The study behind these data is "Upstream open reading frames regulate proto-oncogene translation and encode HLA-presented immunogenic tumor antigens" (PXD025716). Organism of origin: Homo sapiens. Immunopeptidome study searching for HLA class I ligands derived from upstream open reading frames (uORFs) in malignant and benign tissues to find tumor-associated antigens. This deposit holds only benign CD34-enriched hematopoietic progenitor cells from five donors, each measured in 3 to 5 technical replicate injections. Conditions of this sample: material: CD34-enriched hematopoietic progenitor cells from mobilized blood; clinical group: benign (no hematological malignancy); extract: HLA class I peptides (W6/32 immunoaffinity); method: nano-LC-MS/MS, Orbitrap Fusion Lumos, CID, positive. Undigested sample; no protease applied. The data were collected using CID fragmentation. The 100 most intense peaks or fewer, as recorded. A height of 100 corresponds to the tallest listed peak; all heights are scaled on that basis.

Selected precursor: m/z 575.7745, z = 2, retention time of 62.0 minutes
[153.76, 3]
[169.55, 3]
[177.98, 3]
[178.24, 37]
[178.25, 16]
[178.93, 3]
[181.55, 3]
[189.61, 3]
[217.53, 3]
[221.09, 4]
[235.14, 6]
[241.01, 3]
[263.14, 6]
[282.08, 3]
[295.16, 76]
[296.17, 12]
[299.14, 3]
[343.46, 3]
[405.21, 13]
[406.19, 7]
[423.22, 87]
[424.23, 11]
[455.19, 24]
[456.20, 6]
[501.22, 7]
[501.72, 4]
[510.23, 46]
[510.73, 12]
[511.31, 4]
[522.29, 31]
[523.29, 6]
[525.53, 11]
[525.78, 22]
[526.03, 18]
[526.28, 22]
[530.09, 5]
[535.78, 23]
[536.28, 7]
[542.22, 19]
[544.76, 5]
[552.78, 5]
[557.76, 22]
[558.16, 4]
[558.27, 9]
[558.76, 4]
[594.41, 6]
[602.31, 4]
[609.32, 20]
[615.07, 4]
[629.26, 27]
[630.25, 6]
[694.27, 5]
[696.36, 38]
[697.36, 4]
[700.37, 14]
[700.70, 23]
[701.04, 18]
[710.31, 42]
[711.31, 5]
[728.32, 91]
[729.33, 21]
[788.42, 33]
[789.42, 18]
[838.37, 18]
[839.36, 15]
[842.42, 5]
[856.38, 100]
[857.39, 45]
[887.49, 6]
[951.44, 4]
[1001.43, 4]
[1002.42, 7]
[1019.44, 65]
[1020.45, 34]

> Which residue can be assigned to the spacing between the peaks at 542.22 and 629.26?
Between the peaks lies a gap of 87.04, matching serine (S), for which the residue mass is 87.03.

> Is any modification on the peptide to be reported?
No, there is none to report.

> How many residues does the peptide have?
Its length is 9 residues.

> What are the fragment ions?
y2	295.16
y2 iso1	296.17
a2	299.14
y3-H2O	405.21
y3-NH3	406.19
y3	423.22
y3 iso1	424.23
b3	455.19
b3 iso1	456.20
y4	522.29
y4 iso1	523.29
b4	542.22
y5	609.32
b5	629.26
y6	696.36
y6 iso1	697.36
b6-H2O	710.31
b6-H2O iso1	711.31
b6	728.32
b6 iso1	729.33
b7-H2O	838.37
b7-NH3	839.36
b7	856.38
b7 iso1	857.39
b8-H2O	1001.43
b8-NH3	1002.42
b8	1019.44
b8 iso1	1020.45

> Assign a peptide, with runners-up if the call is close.
YYQSSVQYL
Certainty: near certain, 99%

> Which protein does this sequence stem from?
Dynein axonemal assembly factor 5 (DNAAF5, Q86Y56), residues 782 to 790.

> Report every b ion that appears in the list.
b3, b4, b5, b6, b7 and b8.

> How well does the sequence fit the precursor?
The error is +0.2 ppm, given a calculated m/z of 575.7744.